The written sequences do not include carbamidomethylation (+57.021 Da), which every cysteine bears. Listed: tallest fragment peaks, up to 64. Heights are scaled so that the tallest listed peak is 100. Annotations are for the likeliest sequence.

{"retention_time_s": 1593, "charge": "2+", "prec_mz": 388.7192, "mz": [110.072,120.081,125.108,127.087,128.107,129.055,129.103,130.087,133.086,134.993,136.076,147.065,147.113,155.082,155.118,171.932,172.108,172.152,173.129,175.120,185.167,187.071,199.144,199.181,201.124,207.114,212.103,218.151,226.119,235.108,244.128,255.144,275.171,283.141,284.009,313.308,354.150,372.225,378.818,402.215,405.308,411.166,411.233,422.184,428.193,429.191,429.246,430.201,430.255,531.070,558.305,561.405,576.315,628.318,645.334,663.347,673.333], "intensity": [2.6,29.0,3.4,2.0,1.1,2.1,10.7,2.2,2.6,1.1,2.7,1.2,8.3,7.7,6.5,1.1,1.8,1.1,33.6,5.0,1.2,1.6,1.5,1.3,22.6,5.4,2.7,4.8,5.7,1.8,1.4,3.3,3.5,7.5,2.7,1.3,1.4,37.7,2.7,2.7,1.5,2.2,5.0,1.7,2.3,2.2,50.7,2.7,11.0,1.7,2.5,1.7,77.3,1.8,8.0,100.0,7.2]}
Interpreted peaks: y1+ +K at 147.113; y2+ +A at 218.151; y3+ +G at 275.171; y4+ +P at 372.225; y5+ +G at 429.246; y6+ +F at 576.315; y7+ +S at 663.347; b2+ +LS at 201.124; y1-H2O+ at 129.103; y1-NH3+ at 130.087; y7-H2O+ at 645.334; a2+ at 173.129; internal GP-CO at 127.087; internal GP at 155.082; internal SF-CO at 207.114; internal GPG at 212.103; internal PGA at 226.119; internal SF at 235.108; internal GPGA at 283.141; immonium F at 120.081
Putative peptide: LSFGPGAK
Posterior probability: 99%
Other contenders: none close
Theoretical neutral mass: 775.4228 Da | Precursor error: +1.3 ppm | Intensity explained: 81% | Backbone bonds with an ion: 7 of 7 | Order taken from the database: none

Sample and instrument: Species sampled: Homo sapiens. Tandem mass spectra were obtained by HCD.